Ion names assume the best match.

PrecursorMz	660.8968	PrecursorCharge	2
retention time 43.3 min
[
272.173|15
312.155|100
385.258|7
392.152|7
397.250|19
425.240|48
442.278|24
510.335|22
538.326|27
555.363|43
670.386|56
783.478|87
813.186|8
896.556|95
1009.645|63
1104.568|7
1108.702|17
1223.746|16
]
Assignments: [(272.17, "y(2)+"), (312.16, "b(3)+"), (385.26, "y(3)+"), (425.24, "b(4)+"), (442.28, "y(4)+"), (538.33, "b(5)+"), (555.36, "y(5)+"), (670.39, "y(6)+"), (783.48, "y(7)+"), (896.56, "y(8)+"), (1009.65, "y(9)+"), (1108.70, "y(10)+"), (1223.75, "y(11)+")]
Candidate peptides:
1) PDVLLLDLGLPR | high
PTMs: none | Molecular formula: C61H105N15O17 | Theoretical neutral mass: 1319.7813 Da | Precursor error: -1.7 ppm | Matched intensity: 90% | Bond coverage: 10 of 11 | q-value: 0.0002 | Taxon: Myxococcus xanthus | Order taken from the database: P11-R12

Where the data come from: Source species: Myxococcus xanthus DK 1622. The sample: strain: DK1622 background; material: cells. Protease for the digest: trypsin. Spectra from Orbitrap Exploris 480, fragmentation method HCD.